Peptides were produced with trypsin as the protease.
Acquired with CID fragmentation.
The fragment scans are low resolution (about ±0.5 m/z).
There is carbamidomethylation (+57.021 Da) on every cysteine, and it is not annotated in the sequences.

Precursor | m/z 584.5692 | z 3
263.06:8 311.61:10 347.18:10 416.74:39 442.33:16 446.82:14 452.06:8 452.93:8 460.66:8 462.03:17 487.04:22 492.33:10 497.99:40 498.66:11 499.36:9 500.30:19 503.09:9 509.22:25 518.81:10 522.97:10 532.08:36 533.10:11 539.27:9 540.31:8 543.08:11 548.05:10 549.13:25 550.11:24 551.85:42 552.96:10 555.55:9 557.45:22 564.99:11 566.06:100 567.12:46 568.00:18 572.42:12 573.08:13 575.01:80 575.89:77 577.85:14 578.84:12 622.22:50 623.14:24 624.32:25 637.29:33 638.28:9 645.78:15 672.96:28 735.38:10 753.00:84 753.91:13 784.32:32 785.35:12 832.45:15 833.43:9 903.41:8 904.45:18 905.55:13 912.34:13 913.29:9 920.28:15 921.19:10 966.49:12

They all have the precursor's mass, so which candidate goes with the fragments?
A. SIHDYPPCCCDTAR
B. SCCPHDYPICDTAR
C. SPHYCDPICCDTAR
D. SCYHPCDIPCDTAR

Best fit: B

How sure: very high, 99%
Fragment annotation: 566.06 [b9^2+], 753.00 [y12^2+], 622.22 [y5], 497.99 [y8^2+], 416.74 [y7^2+ or y10^3+], 672.96 [y11^2+], 624.32 [y10^2+ or b5-18], 509.22 [b8^2+], 623.14 [y5 13C], 462.03 [y4], 920.28 [b7], 645.78 [b10^2+], 832.45 [y7], 735.38 [y6], 347.18 [y3], 921.19 [b7 13C], 833.43 [y7 13C], 460.66 [b7^2+]